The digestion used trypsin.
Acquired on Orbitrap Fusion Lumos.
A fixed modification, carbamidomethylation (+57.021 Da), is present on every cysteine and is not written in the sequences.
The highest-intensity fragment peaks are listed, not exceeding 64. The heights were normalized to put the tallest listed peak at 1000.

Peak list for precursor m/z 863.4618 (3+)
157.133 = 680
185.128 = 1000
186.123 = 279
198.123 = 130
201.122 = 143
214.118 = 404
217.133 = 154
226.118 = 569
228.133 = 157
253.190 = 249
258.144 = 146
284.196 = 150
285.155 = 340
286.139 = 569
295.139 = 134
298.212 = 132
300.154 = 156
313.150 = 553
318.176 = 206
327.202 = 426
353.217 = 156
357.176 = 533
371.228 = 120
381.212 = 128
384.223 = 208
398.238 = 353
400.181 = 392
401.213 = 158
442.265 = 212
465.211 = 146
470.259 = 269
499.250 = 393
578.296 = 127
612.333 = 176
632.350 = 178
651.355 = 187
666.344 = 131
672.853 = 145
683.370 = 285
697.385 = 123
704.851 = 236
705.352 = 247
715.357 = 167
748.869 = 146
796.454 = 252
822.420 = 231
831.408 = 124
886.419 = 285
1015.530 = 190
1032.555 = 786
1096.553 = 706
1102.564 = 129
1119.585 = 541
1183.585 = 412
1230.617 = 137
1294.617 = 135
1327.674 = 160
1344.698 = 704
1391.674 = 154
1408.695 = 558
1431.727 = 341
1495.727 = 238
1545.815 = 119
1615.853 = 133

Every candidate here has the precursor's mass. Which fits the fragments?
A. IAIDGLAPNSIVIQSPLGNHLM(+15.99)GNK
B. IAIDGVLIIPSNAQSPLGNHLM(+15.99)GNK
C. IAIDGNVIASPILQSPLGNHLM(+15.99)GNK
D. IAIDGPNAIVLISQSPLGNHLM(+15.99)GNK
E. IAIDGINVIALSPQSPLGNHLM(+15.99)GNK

IAIDGINVIALSPQSPLGNHLM(+15.99)GNK, choice E.

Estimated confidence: secure
Annotation: 185.128: b2, 1032.555: y10-64, 1096.553: y10, 1344.698: y13-64, 157.133: a2, 286.139: IDG internal, 1408.695: y13, 313.150: SPQ internal, 1119.585: y11-64, 357.176: AIDG internal, 327.202: INV internal, 1183.585: y11, 400.181: DGIN internal, 398.238: NVIA internal, 1431.727: y14-64, 285.155: GIN internal, 886.419: y8, 470.259: b5, 796.454: b8, 705.352: y13^2+i, 1495.727: y14, 704.851: y13^2, 822.420: y8-64, 442.265: a5, 384.223: GINV internal, 318.176: y3, 651.355: y6-64, 632.350: PLGNHL internal, 715.357: y6, 401.213: y4-64, 300.154: AID internal, 1391.674: y13-17, 284.196: VIA internal, 465.211: y4, 672.853: y13-64^2, 1294.617: y12-17, 295.139: SPQ-18 internal, 1615.853: y16-64, 298.212: b3, 578.296: y5, 697.385: b7